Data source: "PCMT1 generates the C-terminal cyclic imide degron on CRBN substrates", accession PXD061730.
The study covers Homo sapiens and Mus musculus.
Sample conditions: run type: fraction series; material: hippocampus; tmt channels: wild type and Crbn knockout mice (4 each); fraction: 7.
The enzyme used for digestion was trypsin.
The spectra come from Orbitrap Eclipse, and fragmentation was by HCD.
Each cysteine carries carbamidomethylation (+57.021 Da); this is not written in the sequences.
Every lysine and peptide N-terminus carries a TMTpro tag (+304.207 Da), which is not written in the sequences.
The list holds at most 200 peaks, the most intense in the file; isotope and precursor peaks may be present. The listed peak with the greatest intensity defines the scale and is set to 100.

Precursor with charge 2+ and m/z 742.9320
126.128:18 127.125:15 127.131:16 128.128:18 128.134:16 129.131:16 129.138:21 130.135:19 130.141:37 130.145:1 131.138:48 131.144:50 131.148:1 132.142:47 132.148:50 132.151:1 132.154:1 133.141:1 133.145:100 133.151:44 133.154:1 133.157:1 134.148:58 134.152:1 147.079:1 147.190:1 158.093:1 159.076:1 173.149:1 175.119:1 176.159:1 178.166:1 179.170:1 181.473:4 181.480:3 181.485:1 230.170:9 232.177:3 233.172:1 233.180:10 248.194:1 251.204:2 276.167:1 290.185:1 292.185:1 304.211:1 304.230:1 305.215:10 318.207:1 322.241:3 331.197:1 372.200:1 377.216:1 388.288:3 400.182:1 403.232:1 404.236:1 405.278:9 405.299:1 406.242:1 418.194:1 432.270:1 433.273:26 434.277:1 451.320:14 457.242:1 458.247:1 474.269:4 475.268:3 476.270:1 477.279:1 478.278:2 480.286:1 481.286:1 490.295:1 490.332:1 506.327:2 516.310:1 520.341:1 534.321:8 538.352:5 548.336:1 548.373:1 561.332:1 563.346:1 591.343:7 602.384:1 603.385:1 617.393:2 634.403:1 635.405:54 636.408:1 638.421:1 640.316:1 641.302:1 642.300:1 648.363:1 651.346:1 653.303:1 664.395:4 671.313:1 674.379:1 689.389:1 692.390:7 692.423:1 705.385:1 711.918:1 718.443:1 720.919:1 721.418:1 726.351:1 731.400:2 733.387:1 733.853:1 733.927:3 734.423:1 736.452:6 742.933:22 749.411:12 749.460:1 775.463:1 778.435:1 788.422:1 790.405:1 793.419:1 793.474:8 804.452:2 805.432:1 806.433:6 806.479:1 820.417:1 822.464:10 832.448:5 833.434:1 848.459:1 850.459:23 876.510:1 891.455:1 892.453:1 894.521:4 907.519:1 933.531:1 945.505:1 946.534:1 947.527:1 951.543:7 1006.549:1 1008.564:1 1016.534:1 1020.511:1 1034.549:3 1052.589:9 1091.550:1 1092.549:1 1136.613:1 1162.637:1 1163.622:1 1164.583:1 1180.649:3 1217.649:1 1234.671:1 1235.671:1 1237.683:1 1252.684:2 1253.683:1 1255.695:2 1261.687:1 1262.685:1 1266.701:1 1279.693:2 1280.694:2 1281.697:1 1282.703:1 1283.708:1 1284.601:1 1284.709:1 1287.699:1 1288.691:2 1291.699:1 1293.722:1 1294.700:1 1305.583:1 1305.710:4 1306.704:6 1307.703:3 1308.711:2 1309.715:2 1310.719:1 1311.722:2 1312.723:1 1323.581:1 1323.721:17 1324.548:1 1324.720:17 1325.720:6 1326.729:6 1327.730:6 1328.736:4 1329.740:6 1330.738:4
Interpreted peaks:
y1 451.320
y2 538.352
y3 635.405
y4 736.452
y5 793.474
y6 894.521
y7 951.543
y8 1052.589
b1 433.273
b2 534.321
b3 591.343
b4 692.390
b5 749.411
b6 850.459
b8 1034.549
y2-H2O 520.341
y3-H2O 617.393
y4-H2O 718.443
y5-H2O 775.463
y6-H2O 876.510
y7-H2O 933.531
b2-H2O 516.310
b4-H2O 674.379
b5-H2O 731.400
b6-H2O 832.448
b6-NH3 833.434
b8-H2O 1016.534
a1 405.278
a2 506.327
a3 563.346
a4 664.395
a5 721.418
a6 822.464
a8 1006.549
precursor-H2O++ 733.927
precursor++ 742.933
internal TG 159.076
whole tag 305.215
tag reporter 126.128
tag reporter 127.125
tag reporter 127.131
tag reporter 128.128
tag reporter 128.134
tag reporter 129.131
tag reporter 129.138
tag reporter 130.135
tag reporter 130.141
tag reporter 130.145
tag reporter 131.138
tag reporter 131.144
tag reporter 131.148
tag reporter 132.142
tag reporter 132.148
tag reporter 132.151
tag reporter 132.154
tag reporter 133.141
tag reporter 133.145
tag reporter 133.151
tag reporter 133.154
tag reporter 133.157
tag reporter 134.148
tag reporter 134.152
b1 isotope 434.277
y3 isotope 636.408
precursor-H2O++ isotope 734.423
Shortlist:
1. QTGTGTPSK: 0.99
Modified residues: only the fixed ones; Chemical formula: C51[13C]14H111N13[15N]4O21; Precursor error: +0.2 ppm; Backbone bonds with an ion: 8 of 8; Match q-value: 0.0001; Source protein: Nuclear pore complex protein Nup153 (Nup153, E9Q3G8); Protein positions: 690-698; Order not shown by the fragments: none